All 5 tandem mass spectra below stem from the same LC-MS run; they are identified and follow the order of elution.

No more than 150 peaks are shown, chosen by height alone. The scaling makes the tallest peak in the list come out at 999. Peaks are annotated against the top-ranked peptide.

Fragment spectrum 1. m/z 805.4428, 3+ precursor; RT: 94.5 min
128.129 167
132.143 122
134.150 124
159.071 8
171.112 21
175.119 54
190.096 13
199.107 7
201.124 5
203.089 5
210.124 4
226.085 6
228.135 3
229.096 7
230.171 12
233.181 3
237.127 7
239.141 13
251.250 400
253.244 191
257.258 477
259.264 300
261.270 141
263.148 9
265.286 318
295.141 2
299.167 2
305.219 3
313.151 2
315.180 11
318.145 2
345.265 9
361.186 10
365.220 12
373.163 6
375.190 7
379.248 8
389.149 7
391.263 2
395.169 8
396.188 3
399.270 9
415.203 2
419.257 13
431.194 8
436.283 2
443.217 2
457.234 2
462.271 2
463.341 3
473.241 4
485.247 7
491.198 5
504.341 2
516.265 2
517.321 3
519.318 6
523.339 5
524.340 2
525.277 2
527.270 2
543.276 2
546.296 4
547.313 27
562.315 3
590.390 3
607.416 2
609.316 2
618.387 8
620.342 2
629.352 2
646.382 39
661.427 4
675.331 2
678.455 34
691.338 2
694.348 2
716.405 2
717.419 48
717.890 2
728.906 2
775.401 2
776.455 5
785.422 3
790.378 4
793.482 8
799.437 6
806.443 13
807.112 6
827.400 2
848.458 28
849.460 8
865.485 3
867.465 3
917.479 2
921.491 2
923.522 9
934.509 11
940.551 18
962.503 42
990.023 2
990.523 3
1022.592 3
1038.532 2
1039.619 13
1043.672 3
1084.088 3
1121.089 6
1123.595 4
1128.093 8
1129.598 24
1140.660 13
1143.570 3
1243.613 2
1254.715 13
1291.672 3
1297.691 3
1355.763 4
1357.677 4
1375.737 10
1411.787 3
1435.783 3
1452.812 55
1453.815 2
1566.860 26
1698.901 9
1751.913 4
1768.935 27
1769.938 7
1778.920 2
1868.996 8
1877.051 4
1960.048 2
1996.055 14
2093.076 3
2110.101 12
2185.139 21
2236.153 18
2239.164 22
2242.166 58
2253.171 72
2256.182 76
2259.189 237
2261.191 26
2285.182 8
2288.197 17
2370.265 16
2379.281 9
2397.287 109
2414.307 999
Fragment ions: 175.12 -> y1 +R, 607.42 -> y2 +K(+304.21), 678.46 -> y3 +A, 793.48 -> y4 +D, 940.55 -> y5 +F, 1039.62 -> y6 +V, 1140.66 -> y7 +T, 1254.72 -> y8 +N, 1355.76 -> y9 +T, 1452.81 -> y10 +P, 1566.86 -> y11 +N, 1768.94 -> y13 +AM, 934.51 -> y14²⁺ +V, 1996.06 -> y15 +Q, 419.26 -> b1 +(+304.21)-N, 547.31 -> b2 +Q, 646.38 -> b3 +V, 717.42 -> b4 +A, 848.46 -> b5 +M, 962.50 -> b6 +N, 590.39 -> y2-NH3, 661.43 -> y3-NH3, 776.46 -> y4-NH3, 923.52 -> y5-NH3, 462.27 -> y5-NH3²⁺, 1022.59 -> y6-NH3, 1435.78 -> y10-NH3, 1751.91 -> y13-NH3, 990.02 -> y15-NH3²⁺, 629.35 -> b3-NH3, 1143.57 -> b8-NH3, 1357.68 -> b10-H2O, 391.26 -> a1, 519.32 -> a2, 618.39 -> a3, 799.44 -> precursor-H2O³⁺, 2414.31 -> precursor, 128.13 -> tag reporter, 132.14 -> tag reporter, 134.15 -> tag reporter, 849.46 -> b5 M+1, 990.52 -> y15-NH3²⁺ M+1, 1453.82 -> y10 M+1, 1769.94 -> y13 M+1
Shortlist:
- (+304.21)-NQVAMNPTNTVFDAK(+304.21)R, 90%
Mods: a TMTpro tag on the N-terminus and a TMTpro tag on K15

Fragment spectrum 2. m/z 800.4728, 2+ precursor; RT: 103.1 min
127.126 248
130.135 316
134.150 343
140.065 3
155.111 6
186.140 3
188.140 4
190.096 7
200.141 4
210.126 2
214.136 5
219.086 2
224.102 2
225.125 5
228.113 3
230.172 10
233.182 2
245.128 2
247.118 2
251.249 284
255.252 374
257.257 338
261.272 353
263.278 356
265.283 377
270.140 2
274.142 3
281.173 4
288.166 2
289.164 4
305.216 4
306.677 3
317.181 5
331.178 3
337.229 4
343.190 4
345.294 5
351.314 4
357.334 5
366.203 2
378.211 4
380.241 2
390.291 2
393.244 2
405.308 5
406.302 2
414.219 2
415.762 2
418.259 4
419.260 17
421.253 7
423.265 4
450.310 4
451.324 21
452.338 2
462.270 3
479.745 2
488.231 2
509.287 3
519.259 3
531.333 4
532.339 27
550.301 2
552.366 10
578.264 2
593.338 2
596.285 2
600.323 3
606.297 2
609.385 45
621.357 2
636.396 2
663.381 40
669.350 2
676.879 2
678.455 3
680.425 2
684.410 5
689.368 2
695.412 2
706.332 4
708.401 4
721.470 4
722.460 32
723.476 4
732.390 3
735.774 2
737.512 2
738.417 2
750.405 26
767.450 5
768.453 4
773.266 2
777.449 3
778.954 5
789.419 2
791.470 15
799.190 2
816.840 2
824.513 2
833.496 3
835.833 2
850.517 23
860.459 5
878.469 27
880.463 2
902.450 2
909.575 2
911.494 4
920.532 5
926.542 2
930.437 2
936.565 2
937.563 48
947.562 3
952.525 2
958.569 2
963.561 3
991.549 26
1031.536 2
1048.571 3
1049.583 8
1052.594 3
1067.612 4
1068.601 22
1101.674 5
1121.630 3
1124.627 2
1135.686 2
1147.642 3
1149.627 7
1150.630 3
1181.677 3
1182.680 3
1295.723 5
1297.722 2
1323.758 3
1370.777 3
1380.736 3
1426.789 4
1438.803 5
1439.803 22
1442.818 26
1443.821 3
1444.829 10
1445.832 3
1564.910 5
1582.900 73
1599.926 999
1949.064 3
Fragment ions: 451.32 -> y1 +K(+304.21), 552.37 -> y2 +T, 609.39 -> y3 +G, 722.46 -> y4 +L, 850.52 -> y5 +Q, 937.56 -> y6 +S, 1068.60 -> y7 +M, 1181.68 -> y8 +L, 419.26 -> b1 +(+304.21)-N, 532.34 -> b2 +L, 663.38 -> b3 +M, 750.41 -> b4 +S, 878.47 -> b5 +Q, 991.55 -> b6 +L, 1048.57 -> b7 +G, 1149.63 -> b8 +T, 833.50 -> y5-NH3, 920.53 -> y6-NH3, 732.39 -> b4-H2O, 860.46 -> b5-H2O, 1031.54 -> b7-NH3, 963.56 -> a6, 1121.63 -> a8, 791.47 -> precursor-H2O²⁺, 1599.93 -> precursor, 305.22 -> cleaved tag, 127.13 -> tag reporter, 130.14 -> tag reporter, 134.15 -> tag reporter, 1150.63 -> b8 M+1, 1182.68 -> y8 M+1
Shortlist:
- (+304.21)-NLMSQLGTK(+304.21), 90%
Mods: a TMTpro tag on the N-terminus and a TMTpro tag on K9 | Source protein: Syntaxin-12 (Stx12, G3H204)

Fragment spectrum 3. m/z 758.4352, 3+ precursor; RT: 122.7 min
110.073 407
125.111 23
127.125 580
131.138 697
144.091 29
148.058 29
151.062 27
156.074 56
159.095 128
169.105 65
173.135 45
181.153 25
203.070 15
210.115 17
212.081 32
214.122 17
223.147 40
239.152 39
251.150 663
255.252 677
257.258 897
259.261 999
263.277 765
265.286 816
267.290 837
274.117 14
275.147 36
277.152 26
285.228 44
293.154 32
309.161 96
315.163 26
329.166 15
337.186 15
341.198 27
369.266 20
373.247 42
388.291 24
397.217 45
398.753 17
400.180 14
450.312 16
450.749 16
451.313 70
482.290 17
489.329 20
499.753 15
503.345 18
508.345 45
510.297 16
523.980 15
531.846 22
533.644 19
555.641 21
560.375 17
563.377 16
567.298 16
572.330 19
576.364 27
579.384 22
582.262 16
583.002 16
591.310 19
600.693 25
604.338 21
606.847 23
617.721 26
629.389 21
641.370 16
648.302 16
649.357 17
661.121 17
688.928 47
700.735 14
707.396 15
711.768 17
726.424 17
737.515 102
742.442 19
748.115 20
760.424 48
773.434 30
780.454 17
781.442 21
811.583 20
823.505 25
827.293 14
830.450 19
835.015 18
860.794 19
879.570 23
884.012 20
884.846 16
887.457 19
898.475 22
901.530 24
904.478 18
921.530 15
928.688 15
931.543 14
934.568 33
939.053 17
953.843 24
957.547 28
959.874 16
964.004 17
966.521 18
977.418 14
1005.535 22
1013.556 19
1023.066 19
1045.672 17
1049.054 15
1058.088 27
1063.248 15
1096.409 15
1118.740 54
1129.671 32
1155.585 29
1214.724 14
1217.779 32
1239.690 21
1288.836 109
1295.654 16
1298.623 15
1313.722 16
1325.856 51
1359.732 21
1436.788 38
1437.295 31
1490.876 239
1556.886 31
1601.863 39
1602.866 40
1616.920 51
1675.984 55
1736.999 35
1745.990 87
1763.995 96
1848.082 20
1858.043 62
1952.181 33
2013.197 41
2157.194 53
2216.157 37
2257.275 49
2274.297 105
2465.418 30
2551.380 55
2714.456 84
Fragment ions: 397.22 -> y3 +HLQ, 510.30 -> y4 +I, 1155.59 -> y10, 737.52 -> b1 +(+304.21)-K(+304.21), 369.27 -> b1²⁺, 1118.74 -> b5, 1217.78 -> b6 +V, 1288.84 -> b7 +A, 1490.88 -> b9 +SD, 1764.00 -> b11 +WS, 939.05 -> b12²⁺ +I, 1745.99 -> b11-H2O, 110.07 -> imm(H), 127.13 -> tag reporter, 131.14 -> tag reporter
Shortlist:
- (+304.21)-K(+304.21)PGINVASDWSIHLQ, 90%
Mods: a TMTpro tag on the N-terminus and a TMTpro tag on K1

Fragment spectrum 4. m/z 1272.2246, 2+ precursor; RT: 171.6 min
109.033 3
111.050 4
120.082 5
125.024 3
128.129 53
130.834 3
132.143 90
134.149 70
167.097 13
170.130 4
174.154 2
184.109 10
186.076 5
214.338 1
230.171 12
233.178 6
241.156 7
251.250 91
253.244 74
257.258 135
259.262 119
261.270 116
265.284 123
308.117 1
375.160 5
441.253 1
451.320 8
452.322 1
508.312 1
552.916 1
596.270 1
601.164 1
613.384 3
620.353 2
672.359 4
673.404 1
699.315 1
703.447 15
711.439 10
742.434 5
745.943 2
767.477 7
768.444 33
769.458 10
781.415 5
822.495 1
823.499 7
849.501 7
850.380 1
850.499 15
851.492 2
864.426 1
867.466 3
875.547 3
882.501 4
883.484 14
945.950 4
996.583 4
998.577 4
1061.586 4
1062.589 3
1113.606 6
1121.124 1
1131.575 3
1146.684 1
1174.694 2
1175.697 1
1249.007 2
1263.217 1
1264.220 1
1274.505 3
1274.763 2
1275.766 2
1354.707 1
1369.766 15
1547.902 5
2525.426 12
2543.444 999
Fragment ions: 451.32 -> y1 +K(+304.21), 711.44 -> y3 +PY, 768.44 -> y4 +G, 883.48 -> y5 +D, 996.58 -> y6 +I, 1369.77 -> y9 +PYL, 850.50 -> b5, 1061.59 -> b7 +PN, 1174.69 -> b8 +L, 1547.90 -> b11 +PYL, 1146.68 -> a8, 1263.22 -> precursor-H2O²⁺, 2543.44 -> precursor, 120.08 -> imm(F), 128.13 -> tag reporter, 132.14 -> tag reporter, 134.15 -> tag reporter, 452.32 -> y1 M+1, 1062.59 -> b7 M+1, 1175.70 -> b8 M+1
Shortlist:
- (+304.21)-LGLDFPNLPYLIDGPYK(+304.21), 90%
Mods: a TMTpro tag on the N-terminus and a TMTpro tag on K17

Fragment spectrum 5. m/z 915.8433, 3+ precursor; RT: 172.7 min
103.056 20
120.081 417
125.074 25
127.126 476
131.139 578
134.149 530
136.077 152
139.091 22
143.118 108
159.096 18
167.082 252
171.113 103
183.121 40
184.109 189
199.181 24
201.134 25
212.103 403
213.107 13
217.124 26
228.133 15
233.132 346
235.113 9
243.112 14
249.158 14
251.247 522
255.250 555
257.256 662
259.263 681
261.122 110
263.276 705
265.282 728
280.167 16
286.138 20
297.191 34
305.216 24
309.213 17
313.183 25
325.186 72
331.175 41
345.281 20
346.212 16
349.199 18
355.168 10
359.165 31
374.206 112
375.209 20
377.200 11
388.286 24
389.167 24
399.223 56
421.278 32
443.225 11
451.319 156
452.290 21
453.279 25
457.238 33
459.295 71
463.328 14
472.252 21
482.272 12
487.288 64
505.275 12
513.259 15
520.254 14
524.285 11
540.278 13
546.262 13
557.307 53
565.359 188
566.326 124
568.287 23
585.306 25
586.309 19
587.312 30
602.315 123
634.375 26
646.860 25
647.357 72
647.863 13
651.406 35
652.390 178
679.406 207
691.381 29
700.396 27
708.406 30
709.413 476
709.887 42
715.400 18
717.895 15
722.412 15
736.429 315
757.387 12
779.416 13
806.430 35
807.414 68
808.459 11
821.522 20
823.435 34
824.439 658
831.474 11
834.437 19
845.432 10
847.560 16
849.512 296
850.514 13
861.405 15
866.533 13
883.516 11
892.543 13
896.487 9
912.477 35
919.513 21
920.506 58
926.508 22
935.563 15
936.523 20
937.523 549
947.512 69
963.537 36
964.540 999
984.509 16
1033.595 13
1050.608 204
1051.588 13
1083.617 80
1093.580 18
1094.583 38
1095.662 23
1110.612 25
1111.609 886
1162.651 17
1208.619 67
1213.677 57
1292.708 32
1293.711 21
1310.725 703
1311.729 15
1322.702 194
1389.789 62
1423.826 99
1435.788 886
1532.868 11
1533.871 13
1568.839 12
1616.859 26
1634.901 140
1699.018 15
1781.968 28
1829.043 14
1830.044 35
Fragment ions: 451.32 -> y1 +K(+304.21), 565.36 -> y2 +N, 652.39 -> y3 +S, 709.41 -> y4 +G, 824.44 -> y5 +D, 937.52 -> y6 +L, 1050.61 -> y7 +L, 1213.68 -> y8 +Y, 1310.73 -> y9 +P, 1634.90 -> y12 +PNL, 1781.97 -> y13 +F, 566.33 -> b2 +(+304.21)-FN, 679.41 -> b3 +L, 736.43 -> b4 +G, 849.51 -> b5 +L, 964.54 -> b6 +D, 1111.61 -> b7 +F, 1322.70 -> b9 +PN, 1435.79 -> b10 +L, 806.43 -> y5-H2O, 807.41 -> y5-NH3, 919.51 -> y6-H2O, 920.51 -> y6-NH3, 1292.71 -> y9-H2O, 646.86 -> y9-H2O²⁺, 647.36 -> y9-NH3²⁺, 947.51 -> b6-NH3, 1094.58 -> b7-NH3, 651.41 -> a3, 821.52 -> a5, 1083.62 -> a7, 143.12 -> internal LG-CO, 171.11 -> internal LG, 184.11 -> internal PN-CO, 212.10 -> internal PN, 228.13 -> internal NL, 261.12 -> internal PY, 286.14 -> internal GLD, 325.19 -> internal PNL, 374.21 -> internal LPY, 399.22 -> internal LGLD, 472.25 -> internal FPNL, 487.29 -> internal LPYL, 602.32 -> internal PYLLD, 120.08 -> imm(F), 136.08 -> imm(Y), 305.22 -> cleaved tag, 127.13 -> tag reporter, 131.14 -> tag reporter, 134.15 -> tag reporter, 213.11 -> internal PN M+1, 375.21 -> internal LPY M+1, 647.86 -> y9-NH3²⁺ M+1, 850.51 -> b5 M+1, 1293.71 -> y9-H2O M+1, 1311.73 -> y9 M+1
Shortlist:
- (+304.21)-FNLGLDFPNLPYLLDGSNK(+304.21), 99%
Mods: a TMTpro tag on the N-terminus and a TMTpro tag on K19

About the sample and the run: The sample originates from Cricetulus griseus. Sample conditions: run type: fraction series; strain: CHO-K1 GS; material: cells; extract: tryptic peptides, high pH reversed-phase fraction; fraction: fraction 4. Proteolysis was carried out with trypsin. Data were collected on timsTOF Pro.